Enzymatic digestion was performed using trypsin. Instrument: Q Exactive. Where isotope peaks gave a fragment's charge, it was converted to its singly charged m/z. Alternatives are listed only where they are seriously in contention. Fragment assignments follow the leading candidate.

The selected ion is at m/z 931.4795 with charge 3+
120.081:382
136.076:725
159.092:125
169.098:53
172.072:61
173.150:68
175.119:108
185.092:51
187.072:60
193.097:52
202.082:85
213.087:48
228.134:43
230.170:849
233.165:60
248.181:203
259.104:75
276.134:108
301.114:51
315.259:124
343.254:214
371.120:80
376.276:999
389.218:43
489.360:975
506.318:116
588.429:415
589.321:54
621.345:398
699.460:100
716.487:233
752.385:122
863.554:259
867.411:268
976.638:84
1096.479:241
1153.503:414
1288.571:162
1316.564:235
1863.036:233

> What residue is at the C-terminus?
K = lysine.

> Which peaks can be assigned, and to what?
120.081 [imm(F)], 136.076 [imm(Y)], 172.072 [internal NG], 187.072 [internal GE], 202.082 [internal SN], 228.134 [internal QV], 230.170 [cleaved tag], 259.104 [internal SNG], 276.134 [internal FQ], 301.114 [internal NGE], 315.259 [a1], 343.254 [b1], 376.276 [y1], 389.218 [internal LFQ], 489.360 [y2], 506.318 [b2], 588.429 [y3], 621.345 [b3], 699.460 [y4-NH3], 716.487 [y4], 863.554 [y5], 976.638 [y6], 1288.571 [a9], 1316.564 [b9]

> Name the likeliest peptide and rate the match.
[TMT6plex]-IYDM[Oxidation]DNDGFISNGELFQVLK[TMT6plex], secure, 99%

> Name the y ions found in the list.
y1, y2, y3, y4, y5 and y6.